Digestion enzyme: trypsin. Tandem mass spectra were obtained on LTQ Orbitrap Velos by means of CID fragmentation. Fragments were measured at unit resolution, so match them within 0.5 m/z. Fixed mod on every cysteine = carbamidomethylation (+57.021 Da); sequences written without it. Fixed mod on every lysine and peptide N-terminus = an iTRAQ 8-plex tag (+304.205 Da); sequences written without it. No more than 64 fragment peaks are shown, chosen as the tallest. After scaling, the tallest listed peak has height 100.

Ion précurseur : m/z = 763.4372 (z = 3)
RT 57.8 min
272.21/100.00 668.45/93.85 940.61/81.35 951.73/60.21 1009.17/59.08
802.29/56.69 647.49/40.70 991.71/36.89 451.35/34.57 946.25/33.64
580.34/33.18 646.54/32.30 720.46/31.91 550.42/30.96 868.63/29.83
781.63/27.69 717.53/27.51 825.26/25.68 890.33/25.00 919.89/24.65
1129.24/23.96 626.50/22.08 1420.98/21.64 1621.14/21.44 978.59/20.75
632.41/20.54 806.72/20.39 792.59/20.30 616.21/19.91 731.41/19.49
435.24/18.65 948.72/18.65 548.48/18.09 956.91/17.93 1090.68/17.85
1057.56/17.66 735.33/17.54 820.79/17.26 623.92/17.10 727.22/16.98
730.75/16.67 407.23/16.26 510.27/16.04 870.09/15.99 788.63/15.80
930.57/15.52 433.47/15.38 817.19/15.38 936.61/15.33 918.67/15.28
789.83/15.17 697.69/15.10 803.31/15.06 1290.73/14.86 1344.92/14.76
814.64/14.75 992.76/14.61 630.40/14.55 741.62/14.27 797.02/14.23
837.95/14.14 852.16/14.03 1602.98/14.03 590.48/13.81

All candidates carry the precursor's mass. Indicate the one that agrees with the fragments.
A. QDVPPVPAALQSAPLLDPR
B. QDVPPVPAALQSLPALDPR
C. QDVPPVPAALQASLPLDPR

B

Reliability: almost certain, 99%
Fragment matches: y2 272.21; b1 433.47; b2 548.48; b9^2 590.48; y12^2 626.50; b3-NH3 630.40; b3 647.49; y6 668.45; y7 781.63; b13-H2O^2 802.29; y8 868.63; b6 940.61; b16^2 951.73; b17^2 1009.17; b8-H2O 1090.68; b11 1420.98; b13 1621.14